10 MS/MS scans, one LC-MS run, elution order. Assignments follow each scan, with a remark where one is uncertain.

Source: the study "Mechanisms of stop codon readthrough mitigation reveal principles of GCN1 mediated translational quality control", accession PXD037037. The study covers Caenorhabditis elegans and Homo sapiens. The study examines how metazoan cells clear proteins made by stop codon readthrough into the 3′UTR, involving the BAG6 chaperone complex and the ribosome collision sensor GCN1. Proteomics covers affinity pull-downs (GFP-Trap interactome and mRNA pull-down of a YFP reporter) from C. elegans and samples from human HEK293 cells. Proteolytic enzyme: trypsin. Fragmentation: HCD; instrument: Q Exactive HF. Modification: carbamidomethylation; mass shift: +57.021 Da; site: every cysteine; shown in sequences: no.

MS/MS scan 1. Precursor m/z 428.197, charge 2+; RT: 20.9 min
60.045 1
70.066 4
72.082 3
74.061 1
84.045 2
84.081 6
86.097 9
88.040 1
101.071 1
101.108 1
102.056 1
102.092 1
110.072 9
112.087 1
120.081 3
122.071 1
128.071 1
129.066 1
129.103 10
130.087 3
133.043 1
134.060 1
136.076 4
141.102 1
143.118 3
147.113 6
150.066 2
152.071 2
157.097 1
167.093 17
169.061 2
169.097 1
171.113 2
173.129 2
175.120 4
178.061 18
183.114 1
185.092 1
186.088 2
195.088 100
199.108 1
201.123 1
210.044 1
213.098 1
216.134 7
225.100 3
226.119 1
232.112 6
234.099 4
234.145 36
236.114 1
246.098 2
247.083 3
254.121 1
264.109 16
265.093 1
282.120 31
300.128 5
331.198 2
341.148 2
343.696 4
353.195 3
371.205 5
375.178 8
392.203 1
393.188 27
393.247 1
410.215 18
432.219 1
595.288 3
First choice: none found

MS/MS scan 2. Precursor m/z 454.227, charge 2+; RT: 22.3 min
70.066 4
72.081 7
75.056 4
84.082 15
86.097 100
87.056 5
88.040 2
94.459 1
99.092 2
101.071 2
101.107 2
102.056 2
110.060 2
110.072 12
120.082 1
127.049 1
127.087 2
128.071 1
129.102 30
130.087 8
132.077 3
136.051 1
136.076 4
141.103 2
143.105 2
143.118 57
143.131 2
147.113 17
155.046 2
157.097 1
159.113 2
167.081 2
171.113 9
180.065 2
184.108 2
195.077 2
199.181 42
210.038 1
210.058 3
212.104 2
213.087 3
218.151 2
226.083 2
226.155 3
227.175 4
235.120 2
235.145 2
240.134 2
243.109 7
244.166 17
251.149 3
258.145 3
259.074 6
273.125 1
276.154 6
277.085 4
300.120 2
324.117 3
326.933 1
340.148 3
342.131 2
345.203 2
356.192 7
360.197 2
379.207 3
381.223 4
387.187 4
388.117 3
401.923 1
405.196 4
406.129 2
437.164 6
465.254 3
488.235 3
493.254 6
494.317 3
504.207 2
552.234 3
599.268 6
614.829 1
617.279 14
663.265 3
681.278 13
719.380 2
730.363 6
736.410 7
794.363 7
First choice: LIEM(ox)EEK
Match confidence: 0.95
Other contenders: none
PTMs: oxidation on M4; Bond coverage: 6 of 6
Assignments: imm K-NH3 at 84.082, imm L/I at 86.097, imm K at 101.107, imm E at 102.056, y1-H2O at 129.102, y1-NH3 at 130.087, y1 at 147.113, a2 at 199.181, b2 at 227.175, y2-H2O at 258.145, y2 at 276.154, y3-H2O at 387.187, internal EM(ox)E-H2O at 388.117, y3 at 405.196, internal EM(ox)E at 406.129, y4-CH4SO at 488.235, y4 at 552.234, y5-CH4SO at 617.279, y5-H2O at 663.265, y5 at 681.278, y6-CH4SO at 730.363, y6 at 794.363

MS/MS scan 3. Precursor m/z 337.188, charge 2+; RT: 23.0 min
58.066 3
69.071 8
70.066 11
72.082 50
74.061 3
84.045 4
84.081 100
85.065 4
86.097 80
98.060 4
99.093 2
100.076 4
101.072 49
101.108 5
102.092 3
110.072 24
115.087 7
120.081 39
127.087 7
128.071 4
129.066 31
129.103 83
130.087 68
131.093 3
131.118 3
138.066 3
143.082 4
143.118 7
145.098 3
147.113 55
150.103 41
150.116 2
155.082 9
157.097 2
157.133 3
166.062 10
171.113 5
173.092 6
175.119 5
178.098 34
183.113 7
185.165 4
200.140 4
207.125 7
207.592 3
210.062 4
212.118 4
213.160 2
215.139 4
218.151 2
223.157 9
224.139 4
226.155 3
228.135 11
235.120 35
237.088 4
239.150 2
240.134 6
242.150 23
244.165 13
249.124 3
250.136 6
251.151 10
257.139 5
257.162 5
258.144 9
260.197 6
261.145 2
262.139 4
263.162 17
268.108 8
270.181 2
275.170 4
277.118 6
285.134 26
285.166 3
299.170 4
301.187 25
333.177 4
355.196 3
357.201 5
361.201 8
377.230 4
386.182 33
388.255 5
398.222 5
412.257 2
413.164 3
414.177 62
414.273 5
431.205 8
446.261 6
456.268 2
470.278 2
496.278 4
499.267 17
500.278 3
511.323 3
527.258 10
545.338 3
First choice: no confident match

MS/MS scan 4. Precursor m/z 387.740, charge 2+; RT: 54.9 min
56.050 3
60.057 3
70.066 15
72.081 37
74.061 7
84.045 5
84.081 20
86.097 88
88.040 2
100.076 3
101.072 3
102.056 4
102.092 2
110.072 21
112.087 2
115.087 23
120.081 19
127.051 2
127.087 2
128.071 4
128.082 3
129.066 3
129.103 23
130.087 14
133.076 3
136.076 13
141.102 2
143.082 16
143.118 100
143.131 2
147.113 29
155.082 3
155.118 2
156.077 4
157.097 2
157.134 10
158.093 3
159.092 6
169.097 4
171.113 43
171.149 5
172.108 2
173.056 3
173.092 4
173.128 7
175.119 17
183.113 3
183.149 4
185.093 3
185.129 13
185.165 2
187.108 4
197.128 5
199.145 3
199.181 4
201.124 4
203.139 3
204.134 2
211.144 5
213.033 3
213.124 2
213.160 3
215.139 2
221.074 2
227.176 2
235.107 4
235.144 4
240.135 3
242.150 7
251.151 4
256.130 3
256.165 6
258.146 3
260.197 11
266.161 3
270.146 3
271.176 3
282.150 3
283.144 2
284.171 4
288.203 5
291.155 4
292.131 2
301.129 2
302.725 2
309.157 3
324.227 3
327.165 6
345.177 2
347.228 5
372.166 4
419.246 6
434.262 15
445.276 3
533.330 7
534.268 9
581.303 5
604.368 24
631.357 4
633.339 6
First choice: GLAVSSLK
Match confidence: 0.90
Other contenders: none
PTMs: none; Bond coverage: 6 of 7; Source protein: Uncharacterized protein (CELE_W04C9.4, Q9TZE4); Taxon: Caenorhabditis elegans
Assignments: imm V at 72.081, imm K-NH3 at 84.081, imm L/I at 86.097, y1-H2O at 129.103, y1-NH3 at 130.087, a2 at 143.118, y1 at 147.113, internal LA-CO at 157.134, internal VS-H2O at 169.097, b2 at 171.113, internal SL-CO at 173.128, internal SL-H2O at 183.113, internal LA at 185.129, internal VS at 187.108, internal SL at 201.124, internal AVS-H2O at 240.135, b3 at 242.150, internal AVS at 258.146, y2 at 260.197, internal AVSS at 345.177, y3 at 347.228, y4 at 434.262, y5 at 533.330, y6 at 604.368

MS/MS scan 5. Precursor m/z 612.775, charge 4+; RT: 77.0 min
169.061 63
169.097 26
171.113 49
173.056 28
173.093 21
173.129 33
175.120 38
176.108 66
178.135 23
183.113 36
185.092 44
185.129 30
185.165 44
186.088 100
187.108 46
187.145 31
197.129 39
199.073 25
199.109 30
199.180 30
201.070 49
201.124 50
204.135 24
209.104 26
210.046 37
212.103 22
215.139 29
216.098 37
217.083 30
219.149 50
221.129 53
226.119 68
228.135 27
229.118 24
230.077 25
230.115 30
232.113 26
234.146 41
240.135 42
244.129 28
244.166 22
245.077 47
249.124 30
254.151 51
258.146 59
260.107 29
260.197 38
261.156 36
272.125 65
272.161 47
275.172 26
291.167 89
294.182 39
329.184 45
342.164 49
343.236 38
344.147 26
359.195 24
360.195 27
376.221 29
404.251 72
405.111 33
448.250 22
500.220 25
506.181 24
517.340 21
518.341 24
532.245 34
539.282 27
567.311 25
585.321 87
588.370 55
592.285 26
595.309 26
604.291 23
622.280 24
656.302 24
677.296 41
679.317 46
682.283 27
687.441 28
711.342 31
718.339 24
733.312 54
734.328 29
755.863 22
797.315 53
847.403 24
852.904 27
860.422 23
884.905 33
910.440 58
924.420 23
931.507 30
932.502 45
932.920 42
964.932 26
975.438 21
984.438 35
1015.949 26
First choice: unknown

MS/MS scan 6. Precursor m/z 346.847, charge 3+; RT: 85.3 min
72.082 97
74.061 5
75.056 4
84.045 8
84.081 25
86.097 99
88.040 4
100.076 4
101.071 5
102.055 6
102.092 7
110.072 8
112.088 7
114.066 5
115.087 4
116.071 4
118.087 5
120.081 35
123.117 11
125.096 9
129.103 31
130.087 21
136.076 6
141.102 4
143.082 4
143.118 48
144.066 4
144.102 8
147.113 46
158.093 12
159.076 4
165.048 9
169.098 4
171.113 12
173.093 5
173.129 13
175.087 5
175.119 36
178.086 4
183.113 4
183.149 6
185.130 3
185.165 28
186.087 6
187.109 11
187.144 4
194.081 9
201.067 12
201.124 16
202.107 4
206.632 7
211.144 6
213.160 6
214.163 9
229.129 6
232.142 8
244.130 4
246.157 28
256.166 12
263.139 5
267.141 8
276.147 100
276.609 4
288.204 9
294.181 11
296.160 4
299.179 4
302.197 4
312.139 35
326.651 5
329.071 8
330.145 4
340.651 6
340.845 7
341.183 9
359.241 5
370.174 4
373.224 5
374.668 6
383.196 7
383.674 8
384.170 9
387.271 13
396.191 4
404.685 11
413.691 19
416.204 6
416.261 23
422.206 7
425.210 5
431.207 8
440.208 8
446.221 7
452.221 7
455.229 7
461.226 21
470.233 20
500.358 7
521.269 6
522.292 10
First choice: VGYSESGAIR
Match confidence: 0.40
Other contenders: none
Assignments: imm V at 72.082, imm E-H2O at 84.045, imm L/I at 86.097, imm E at 102.055, imm R-NH3 at 112.088, a2 at 129.103, imm Y at 136.076, y1-NH3 at 158.093, y1 at 175.119, y2 at 288.204, p-H2O+++ at 340.845, p-H2O+++ M+1 at 341.183, y3 at 359.241, y4 at 416.261, y9-H2O++ at 461.226, y9++ at 470.233

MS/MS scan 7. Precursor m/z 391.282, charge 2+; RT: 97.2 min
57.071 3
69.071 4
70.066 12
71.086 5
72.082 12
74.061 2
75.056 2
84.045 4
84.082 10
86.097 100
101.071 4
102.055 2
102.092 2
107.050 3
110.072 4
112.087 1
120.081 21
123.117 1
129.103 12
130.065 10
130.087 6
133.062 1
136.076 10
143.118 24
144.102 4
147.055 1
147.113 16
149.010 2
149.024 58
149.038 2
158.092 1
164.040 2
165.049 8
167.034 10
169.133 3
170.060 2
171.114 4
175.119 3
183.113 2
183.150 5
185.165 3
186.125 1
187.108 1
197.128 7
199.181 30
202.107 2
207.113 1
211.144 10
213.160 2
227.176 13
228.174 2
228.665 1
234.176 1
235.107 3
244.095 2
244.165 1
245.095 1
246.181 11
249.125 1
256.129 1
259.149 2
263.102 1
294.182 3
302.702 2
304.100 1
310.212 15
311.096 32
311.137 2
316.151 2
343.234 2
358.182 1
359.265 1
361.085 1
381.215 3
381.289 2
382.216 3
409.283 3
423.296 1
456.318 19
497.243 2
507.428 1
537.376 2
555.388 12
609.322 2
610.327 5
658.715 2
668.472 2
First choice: IIVPIVK
Match confidence: 0.45
Other contenders: IIVPLVK 0.45
Assignments under the best match: imm P at 70.066, imm V at 72.082, imm K-NH3 at 84.082, imm L/I at 86.097, y1-H2O at 129.103, y1-NH3 at 130.087, y1 at 147.113, a2 at 199.181, b2 at 227.176, y4++ at 228.665, y2 at 246.181, internal IVP at 310.212, y3 at 359.265, internal VPIV at 409.283, b4 at 423.296, y4 at 456.318, y5 at 555.388, y6 at 668.472

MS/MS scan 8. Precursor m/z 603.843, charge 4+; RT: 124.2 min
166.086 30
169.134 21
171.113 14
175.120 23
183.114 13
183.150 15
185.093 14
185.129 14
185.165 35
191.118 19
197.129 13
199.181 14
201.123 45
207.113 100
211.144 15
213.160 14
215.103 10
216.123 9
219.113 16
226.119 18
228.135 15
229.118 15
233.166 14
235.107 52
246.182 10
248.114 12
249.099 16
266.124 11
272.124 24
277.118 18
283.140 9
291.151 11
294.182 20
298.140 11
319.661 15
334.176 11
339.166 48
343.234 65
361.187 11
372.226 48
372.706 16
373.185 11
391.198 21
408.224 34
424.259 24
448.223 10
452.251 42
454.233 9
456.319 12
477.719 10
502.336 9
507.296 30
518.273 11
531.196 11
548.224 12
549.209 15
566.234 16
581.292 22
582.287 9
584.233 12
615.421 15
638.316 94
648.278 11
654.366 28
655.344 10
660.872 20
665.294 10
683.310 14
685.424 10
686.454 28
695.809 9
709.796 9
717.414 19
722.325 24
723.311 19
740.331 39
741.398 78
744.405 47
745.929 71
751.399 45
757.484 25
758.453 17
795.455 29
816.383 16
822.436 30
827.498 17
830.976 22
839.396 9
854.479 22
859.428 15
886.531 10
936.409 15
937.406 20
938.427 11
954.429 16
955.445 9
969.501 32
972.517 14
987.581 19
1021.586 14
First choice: unidentified
Seems to contain ions of: QHGSSSVGVDISFVNFK (3+, m/z 603.30): b2 at 266.124, y2 at 294.182, y3 at 408.224, y4 at 507.296, b7 at 683.310, b8 at 740.331, y6 at 741.398, b9 at 839.396, y7 at 854.479, b10 at 954.429, y8 at 969.501

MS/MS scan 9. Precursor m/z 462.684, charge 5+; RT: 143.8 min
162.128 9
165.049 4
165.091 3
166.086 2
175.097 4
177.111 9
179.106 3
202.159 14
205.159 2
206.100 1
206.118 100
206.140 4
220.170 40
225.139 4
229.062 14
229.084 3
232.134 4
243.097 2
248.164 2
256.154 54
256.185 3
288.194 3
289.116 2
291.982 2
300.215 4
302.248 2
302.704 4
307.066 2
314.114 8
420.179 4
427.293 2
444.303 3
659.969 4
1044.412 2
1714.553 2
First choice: unidentified

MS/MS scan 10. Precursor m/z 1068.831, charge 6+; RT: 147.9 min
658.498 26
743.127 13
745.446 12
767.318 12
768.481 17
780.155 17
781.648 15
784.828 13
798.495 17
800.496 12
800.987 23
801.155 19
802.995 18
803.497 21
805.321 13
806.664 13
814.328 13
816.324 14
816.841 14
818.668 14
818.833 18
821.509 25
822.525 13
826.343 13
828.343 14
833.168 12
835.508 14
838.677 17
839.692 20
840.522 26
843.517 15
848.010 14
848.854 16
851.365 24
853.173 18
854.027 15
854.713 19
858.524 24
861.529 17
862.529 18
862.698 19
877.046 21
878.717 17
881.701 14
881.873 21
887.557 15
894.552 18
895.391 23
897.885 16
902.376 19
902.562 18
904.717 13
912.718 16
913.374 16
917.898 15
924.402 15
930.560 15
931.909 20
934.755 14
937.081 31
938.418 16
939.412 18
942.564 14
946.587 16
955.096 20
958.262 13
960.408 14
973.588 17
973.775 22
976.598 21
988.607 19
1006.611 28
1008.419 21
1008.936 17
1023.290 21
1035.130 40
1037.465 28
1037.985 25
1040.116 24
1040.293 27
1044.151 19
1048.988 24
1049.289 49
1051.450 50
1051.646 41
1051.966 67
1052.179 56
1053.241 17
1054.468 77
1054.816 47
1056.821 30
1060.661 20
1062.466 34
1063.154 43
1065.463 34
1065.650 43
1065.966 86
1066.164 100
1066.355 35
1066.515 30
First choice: unknown